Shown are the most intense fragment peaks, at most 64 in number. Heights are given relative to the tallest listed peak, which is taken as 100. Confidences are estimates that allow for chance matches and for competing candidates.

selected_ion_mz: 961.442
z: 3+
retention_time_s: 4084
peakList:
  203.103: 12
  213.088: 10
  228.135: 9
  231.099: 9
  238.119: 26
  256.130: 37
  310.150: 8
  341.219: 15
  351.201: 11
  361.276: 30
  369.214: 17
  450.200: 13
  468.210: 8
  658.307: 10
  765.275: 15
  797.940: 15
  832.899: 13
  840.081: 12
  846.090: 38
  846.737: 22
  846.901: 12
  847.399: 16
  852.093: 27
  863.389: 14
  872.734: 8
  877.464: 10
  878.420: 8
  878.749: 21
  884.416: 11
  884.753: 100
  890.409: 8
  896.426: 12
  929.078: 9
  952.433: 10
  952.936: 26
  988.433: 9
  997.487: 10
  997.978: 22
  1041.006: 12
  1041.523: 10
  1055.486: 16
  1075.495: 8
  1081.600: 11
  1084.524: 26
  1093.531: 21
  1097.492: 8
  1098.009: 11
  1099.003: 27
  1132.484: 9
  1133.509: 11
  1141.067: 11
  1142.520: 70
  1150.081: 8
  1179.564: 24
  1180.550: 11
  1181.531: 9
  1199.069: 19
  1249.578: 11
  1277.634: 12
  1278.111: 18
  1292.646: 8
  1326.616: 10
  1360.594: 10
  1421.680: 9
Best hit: ETPGTLSSDTNDSGVELGEESR(+6)SS(ph)PLK(+4) 65%; else ETPGTLSSDTNDSGVELGEES(ph)R(+6)SSPLK(+4) 15%; else ETPGTLSSDTNDSGVELGEESR(+6)S(ph)SPLK(+4) 15%
The doubt is over which residue is modified.
From protein: Transforming acidic coiled-coil-containing protein 1 (TACC1, O75410); Position in protein: 293-319; Organism: Homo sapiens; Precursor neutral mass: 2881.304 Da
Ion assignments for the first candidate: y3 +PLK(+4) = 361.276; y10 = 1179.564; y11 +L = 1292.646; y12 +E = 1421.680; y15 2+ +SGV = 832.899; y16 2+ +D = 890.409; y18 2+ +TN = 997.978; y19 2+ +D = 1055.486; y20 2+ +S = 1099.003; y21 2+ +S = 1142.520; y22 2+ +L = 1199.069; y23 2+ +T = 1249.578; y24 2+ +G = 1278.111; y25 2+ +P = 1326.616; y25 3+ = 884.753; b2 +ET = 231.099; y4-NH3 2+ = 256.130; y10-H3PO4 = 1081.600; y21-H3PO4 2+ = 1093.531; y21-H2O 2+ = 1133.509; y22-H3PO4 2+ = 1150.081; y25-H3PO4 2+ = 1277.634; b2-H2O = 213.088; b5-H2O = 468.210; a2 = 203.103; int PGTL = 369.214

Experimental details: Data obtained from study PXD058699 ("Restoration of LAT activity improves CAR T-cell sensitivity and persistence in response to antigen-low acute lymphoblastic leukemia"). The analysed material came from Homo sapiens. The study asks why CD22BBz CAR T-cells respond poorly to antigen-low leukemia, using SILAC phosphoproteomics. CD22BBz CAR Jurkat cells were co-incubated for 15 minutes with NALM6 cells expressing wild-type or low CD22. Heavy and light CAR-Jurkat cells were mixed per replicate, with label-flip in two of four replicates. Experimental condition: strain: Jurkat (CD22BBz CAR clone) co-incubated with NALM6; material: cells; time: 15 min co-incubation; extract: phosphopeptides (TiO2 and Fe-NTA enrichment); fraction: high pH fraction 6. The protease here was trypsin. Recorded with HCD fragmentation (instrument: Q Exactive HF-X).